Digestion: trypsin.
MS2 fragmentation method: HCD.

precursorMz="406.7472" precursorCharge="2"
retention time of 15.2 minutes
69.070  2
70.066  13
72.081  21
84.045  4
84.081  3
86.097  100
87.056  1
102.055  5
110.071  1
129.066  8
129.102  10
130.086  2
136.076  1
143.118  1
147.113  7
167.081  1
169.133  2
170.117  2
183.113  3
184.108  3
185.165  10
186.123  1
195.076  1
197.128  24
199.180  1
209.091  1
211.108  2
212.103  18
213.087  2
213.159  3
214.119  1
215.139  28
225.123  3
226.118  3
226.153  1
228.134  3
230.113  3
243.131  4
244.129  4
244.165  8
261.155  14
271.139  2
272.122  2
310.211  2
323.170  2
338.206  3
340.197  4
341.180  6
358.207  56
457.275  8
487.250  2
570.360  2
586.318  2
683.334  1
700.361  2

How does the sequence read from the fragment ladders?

Precursor neutral mass is 811.480 Da (m/z 406.7472, charge state 2+).

The y-ion series, read from the C-terminus, with a start of 19.018 (water plus a proton):
y1 147.113: +128.095 = K
y2 261.155: +114.042 = N
y3 358.207: +97.052 = P
y4 457.275: +99.068 = V
y5 570.360: +113.085 = L/I
Step from the final y ion to the whole peptide (MH+): 242.13 = tentatively E + L/I, or K + N, order unknown

Combined: <gap 242.13>LVPNK. These steps give only the mass of each gap. Any L could be I.

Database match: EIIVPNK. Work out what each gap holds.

EI weighs 242.127, for the gap of 242.13.
Its calculated mass is 811.480 Da, and the precursor gives 811.480.

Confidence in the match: 0.99
What each peak is: {"147.113": "y1", "261.155": "y2", "358.207": "y3", "457.275": "y4", "570.360": "y5", "243.131": "b2", "129.102": "y1-H2O", "130.086": "y1-NH3", "244.129": "y2-NH3", "340.197": "y3-H2O", "341.180": "y3-NH3", "225.123": "b2-H2O", "338.206": "b3-H2O", "102.055": "a1", "215.139": "a2", "169.133": "internal-VP-CO", "184.108": "internal-PN-CO", "185.165": "internal-IV-CO", "197.128": "internal-VP", "212.103": "internal-PN", "213.159": "internal-IV", "310.211": "internal-IVP", "70.066": "imm(P)", "72.081": "imm(V)", "84.045": "imm(E-H2O)", "84.081": "imm(K-NH3)", "86.097": "imm(L/I)", "87.056": "imm(N)"}